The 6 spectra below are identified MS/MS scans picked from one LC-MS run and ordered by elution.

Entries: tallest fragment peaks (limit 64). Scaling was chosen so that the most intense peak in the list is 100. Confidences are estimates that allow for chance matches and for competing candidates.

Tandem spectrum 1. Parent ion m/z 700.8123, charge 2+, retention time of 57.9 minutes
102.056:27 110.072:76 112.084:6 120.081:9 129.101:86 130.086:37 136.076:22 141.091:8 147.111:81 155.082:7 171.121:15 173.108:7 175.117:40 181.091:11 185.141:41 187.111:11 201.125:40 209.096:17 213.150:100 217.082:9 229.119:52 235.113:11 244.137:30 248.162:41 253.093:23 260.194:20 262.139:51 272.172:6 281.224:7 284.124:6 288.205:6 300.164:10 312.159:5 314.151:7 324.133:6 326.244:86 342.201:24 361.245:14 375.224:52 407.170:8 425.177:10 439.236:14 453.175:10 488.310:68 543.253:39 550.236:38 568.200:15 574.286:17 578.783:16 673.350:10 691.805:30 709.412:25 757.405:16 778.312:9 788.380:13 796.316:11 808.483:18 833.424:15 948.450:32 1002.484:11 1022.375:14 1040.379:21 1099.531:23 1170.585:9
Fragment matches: 147.111 is y1; 248.162 is y2; 361.245 is y3; 833.424 is y7; 948.450 is y8; 543.253 is y9^2+; 578.783 is y10^2+; 453.175 is b4; 568.200 is b5; 796.316 is b7; 1040.379 is b9; 129.101 is y1-H2O; 130.086 is y1-NH3; 778.312 is b7-H2O; 1022.375 is b9-H2O; 102.056 is a1; 217.082 is a2; 425.177 is a4; 691.805 is parent-H2O^2+; 324.133 is int(DAH); 110.072 is H immonium
Putative IDs: {"EDAHDVEEDLTK": "firm, 99%"}

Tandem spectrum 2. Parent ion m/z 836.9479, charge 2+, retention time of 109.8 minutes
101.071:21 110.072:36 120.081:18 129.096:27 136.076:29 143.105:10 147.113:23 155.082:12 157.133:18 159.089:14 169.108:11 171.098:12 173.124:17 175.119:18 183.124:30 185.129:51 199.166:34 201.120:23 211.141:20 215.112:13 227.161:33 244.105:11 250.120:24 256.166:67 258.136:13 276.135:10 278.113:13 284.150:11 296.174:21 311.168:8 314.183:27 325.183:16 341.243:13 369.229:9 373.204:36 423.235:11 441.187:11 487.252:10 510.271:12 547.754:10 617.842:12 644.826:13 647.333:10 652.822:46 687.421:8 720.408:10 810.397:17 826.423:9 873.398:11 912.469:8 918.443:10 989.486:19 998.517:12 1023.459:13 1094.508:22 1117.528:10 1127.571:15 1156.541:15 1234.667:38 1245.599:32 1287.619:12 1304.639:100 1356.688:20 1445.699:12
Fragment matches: 175.119 is y1; 423.235 is y3; 1023.459 is y8; 1094.508 is y9; 547.754 is y9^2+; 1304.639 is y11; 652.822 is y11^2+; 185.129 is b2; 256.166 is b3; 1287.619 is y11-NH3; 157.133 is a2; 110.072 is H immonium; 120.081 is F immonium
Putative IDs: {"LAAIPIASHFNDTFR": "firm, 98%"}

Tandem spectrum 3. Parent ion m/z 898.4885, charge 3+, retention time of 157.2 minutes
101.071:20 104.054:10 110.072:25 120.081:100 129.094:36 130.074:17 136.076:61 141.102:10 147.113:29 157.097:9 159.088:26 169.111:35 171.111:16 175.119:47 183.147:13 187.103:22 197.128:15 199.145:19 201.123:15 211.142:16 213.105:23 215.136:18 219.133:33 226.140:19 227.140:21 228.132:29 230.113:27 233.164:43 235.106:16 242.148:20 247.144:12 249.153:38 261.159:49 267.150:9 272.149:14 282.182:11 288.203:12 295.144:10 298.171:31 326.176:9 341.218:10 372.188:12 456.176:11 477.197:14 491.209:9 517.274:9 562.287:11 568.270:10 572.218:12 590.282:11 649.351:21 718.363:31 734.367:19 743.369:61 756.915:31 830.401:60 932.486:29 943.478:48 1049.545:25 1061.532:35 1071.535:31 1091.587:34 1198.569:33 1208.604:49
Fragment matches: 175.119 is y1; 517.274 is y5; 743.369 is y7; 372.188 is y7^2+; 830.401 is y8; 943.478 is y9; 1071.535 is y10; 230.113 is b2; 456.176 is b5-NH3; 568.270 is b6-H2O; 101.071 is a1; 242.148 is int(AGL); 120.081 is F immonium
Putative IDs: {"QTDAGLPKPDLILFLQLSPEEAAAR": "good, 90%"}

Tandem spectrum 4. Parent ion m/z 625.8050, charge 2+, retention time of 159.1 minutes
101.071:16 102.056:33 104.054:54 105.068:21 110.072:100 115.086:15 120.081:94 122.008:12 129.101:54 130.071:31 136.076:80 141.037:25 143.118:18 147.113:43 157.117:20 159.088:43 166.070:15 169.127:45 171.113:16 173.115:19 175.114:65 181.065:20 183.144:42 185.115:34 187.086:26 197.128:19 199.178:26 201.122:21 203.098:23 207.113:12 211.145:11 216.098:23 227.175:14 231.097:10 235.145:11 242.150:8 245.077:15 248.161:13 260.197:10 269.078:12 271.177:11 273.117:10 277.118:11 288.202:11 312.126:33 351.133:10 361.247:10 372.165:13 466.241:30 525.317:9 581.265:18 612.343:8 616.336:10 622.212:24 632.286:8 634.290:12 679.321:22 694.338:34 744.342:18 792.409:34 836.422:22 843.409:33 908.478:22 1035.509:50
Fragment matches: 288.202 is y2; 679.321 is y5; 792.409 is y6; 1035.509 is y8; 216.098 is b2; 273.117 is b3; 271.177 is y2-NH3; 101.071 is Q immonium; 102.056 is E immonium
Putative IDs: {"SQGWLC(mmts)ELLR": "good, 90%"}

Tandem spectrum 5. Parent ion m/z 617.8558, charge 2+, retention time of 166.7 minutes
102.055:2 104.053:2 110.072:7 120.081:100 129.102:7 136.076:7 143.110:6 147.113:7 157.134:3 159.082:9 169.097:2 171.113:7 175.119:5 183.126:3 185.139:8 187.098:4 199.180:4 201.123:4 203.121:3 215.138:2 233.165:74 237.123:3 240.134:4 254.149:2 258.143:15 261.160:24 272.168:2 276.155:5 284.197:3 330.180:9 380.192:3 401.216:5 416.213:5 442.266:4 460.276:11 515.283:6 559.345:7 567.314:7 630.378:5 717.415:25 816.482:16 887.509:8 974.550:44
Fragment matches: 147.113 is y1; 276.155 is y2; 460.276 is y4; 559.345 is y5; 630.378 is y6; 717.415 is y7; 816.482 is y8; 974.550 is y10; 261.160 is b2; 129.102 is y1-H2O; 258.143 is y2-H2O; 442.266 is y4-H2O; 330.180 is b3-H2O; 401.216 is b4-H2O; 233.165 is a2; 171.113 is int(AV); 201.123 is int(LS); 284.197 is int(AVL); 102.055 is E immonium; 120.081 is F immonium
Putative IDs: {"FLSAVSAVLAEK": "firm, 99%"}

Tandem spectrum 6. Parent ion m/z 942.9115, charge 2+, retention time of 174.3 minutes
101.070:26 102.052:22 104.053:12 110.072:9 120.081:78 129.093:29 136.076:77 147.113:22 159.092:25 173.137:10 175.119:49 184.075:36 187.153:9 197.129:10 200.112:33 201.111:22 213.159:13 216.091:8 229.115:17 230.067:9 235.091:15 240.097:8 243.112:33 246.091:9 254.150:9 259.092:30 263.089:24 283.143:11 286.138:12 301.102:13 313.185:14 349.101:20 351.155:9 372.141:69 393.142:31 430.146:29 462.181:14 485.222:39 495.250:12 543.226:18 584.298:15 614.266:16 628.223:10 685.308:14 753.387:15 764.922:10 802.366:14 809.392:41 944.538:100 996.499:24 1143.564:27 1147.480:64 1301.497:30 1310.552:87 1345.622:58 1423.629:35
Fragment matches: 175.119 is y1; 802.366 is y6; 1147.480 is y9; 1310.552 is y10; 1423.629 is y11; 263.089 is b2; 462.181 is b4; 235.091 is a2; 313.185 is int(AQL); 349.101 is int(C(mmts)AQ); 101.070 is Q immonium; 136.076 is Y immonium
Putative IDs: {"LC(mmts)AQLYTEDSVYYDR": "good, 90%"}

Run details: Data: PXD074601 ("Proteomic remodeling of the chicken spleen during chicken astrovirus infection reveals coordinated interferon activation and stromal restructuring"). Source organism: Gallus gallus. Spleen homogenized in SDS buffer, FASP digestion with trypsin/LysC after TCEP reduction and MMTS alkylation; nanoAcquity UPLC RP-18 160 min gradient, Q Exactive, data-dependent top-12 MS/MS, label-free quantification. Experimental condition: strain: specific-pathogen-free White Leghorn; material: spleen; time: 4 days post-infection. Proteolytic enzyme: trypsin. Instrument of acquisition: Q Exactive.